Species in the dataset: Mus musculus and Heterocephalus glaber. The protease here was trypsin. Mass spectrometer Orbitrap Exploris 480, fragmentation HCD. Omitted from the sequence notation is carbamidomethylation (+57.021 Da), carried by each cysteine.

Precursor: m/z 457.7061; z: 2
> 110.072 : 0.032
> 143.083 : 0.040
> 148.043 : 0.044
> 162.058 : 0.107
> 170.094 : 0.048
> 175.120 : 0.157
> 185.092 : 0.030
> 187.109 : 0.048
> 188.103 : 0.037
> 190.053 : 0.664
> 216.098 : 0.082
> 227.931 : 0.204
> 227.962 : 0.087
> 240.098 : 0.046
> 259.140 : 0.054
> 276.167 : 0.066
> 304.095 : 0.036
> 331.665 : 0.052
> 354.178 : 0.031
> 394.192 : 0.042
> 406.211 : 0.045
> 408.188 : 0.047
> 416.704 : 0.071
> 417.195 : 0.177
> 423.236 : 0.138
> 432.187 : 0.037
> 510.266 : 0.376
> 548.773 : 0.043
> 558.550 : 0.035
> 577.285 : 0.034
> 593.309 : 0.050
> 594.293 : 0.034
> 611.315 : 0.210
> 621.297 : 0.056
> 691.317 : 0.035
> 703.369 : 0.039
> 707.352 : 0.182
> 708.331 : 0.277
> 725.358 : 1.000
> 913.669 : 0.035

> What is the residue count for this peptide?
Number of residues: 7.

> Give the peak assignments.
162.058 (a1); 175.120 (y1); 188.103 (int NT-CO); 190.053 (b1); 216.098 (int NT); 240.098 (b2-CH4SO); 259.140 (y2-NH3); 276.167 (y2); 304.095 (b2); 354.178 (y6-H2O++); 406.211 (y3-NH3); 423.236 (y3); 510.266 (y4); 593.309 (y5-H2O); 594.293 (y5-NH3); 611.315 (y5); 707.352 (y6-H2O); 708.331 (y6-NH3); 725.358 (y6)

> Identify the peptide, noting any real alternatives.
(+42.01)-M(+15.99)NTSFTR (99%)

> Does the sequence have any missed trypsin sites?
Zero missed sites.

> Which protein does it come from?
2',3'-cyclic-nucleotide 3'-phosphodiesterase (Cnp, P16330, Mus musculus), residues 1 to 7.

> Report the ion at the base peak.
The signal at m/z 725.358 is annotated y6: the last 6 residues (NTSFTR), charge 1+.

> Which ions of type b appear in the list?
b1 and b2.